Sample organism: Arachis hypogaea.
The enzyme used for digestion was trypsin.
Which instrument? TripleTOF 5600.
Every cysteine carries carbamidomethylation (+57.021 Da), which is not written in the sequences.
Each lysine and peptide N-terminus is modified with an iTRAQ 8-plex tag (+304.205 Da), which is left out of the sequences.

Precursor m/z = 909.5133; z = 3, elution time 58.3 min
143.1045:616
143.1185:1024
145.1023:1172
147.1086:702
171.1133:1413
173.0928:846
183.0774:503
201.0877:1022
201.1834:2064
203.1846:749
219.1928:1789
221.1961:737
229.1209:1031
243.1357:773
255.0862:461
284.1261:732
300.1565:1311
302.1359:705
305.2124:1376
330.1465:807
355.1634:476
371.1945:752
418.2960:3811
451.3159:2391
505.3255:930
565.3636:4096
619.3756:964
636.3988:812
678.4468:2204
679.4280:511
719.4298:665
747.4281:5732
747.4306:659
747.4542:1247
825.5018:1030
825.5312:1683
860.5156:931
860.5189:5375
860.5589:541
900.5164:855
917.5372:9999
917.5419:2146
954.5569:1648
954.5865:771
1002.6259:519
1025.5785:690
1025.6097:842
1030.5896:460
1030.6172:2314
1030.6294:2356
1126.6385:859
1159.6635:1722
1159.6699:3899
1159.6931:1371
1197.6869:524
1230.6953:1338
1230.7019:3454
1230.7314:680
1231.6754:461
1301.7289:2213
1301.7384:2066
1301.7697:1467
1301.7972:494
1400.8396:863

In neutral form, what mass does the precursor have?
Take the m/z, subtract 1.00728, multiply what remains by 3, and you get 2725.518 Da.

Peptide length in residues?
Length: 20 residues.

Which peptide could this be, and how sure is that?
LSNQLGLEAAVEATAEFLNK (0.99)

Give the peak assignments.
143.1185 int(LG-CO); 171.1133 int(LG); 173.0928 int(AT); 183.0774 int(EA-H2O); 201.0877 int(EA); 243.1357 int(LE); 284.1261 int(EAT-H2O); 300.1565 int(GLE); 302.1359 int(EAT); 305.2124 intact tag; 371.1945 int(GLEA); 418.2960 b1; 451.3159 y1; 505.3255 b2; 565.3636 y2; 619.3756 b3; 678.4468 y3; 747.4306 b4; 825.5018 y4; 860.5156 b5; 900.5164 b6-NH3; 917.5372 b6; 954.5569 y5; 1002.6259 a7; 1025.5785 y6; 1030.6172 b7; 1126.6385 y7; 1159.6635 b8; 1197.6869 y8; 1230.7019 b9; 1301.7384 b10

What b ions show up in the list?
b1, b2, b3, b4, b5, b6, b7, b8, b9 and b10.

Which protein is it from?
pyruvate decarboxylase (Ahy_A04g019093, A0A445DF95), residues 227 to 246.